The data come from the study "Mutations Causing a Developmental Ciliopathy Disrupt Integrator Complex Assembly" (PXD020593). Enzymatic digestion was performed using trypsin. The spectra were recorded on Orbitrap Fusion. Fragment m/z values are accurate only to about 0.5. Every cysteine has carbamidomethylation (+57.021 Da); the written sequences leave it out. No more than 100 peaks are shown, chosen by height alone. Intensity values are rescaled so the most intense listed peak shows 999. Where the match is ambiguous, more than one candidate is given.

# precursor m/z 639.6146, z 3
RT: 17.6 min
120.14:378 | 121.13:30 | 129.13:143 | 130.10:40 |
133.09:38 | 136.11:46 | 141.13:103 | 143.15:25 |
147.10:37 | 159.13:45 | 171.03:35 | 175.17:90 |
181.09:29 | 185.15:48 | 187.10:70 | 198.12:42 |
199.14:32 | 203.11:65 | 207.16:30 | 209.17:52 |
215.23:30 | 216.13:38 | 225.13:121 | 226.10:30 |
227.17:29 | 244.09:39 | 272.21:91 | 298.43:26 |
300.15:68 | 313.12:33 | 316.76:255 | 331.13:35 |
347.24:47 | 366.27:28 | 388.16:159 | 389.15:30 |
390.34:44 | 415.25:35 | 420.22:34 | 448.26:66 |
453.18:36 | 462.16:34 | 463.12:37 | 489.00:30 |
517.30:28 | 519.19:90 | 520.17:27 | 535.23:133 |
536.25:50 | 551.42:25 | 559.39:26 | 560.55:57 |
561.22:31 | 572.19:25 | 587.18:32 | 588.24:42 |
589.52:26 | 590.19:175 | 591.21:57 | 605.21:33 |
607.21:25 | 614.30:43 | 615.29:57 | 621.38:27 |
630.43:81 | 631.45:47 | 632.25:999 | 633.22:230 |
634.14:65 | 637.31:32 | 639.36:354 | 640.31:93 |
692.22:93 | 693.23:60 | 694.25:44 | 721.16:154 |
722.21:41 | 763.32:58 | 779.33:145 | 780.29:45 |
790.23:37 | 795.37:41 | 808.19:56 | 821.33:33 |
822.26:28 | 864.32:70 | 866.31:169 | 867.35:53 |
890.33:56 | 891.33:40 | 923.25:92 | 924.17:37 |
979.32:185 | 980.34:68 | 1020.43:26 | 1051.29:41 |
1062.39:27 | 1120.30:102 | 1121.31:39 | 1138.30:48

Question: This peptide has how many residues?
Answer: The peptide is 17 residues long.

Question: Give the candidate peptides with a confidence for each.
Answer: SHYMAMSDQSFPSTTAR
ID confidence: confident

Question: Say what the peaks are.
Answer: {"120.14": "Imm-F", "136.11": "Imm-Y", "175.17": "y1", "225.13": "b2", "316.76": "y6^2+", "347.24": "y3", "388.16": "b3", "389.15": "b3 M+1", "448.26": "y4", "462.16": "b8^2+", "519.19": "b4", "520.17": "b4 M+1", "535.23": "y5", "536.25": "y5 M+1", "572.19": "b5-18", "590.19": "b5", "591.21": "b5 M+1", "614.30": "y6-18", "615.29": "y6-17", "632.25": "y6", "633.22": "y6 M+1", "692.22": "b12^2+", "721.16": "b6", "722.21": "b6 M+1", "779.33": "y7", "790.23": "b7-18", "808.19": "b7", "866.31": "y8", "867.35": "y8 M+1", "923.25": "b8", "924.17": "b8 M+1", "1051.29": "b9", "1120.30": "b10-18", "1138.30": "b10"}

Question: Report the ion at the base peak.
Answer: m/z 632.25 is assigned as y6, that is, the last 6 residues (PSTTAR), charge 1+.

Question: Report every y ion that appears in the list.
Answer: y1, y3, y4, y5, y6, y7 and y8.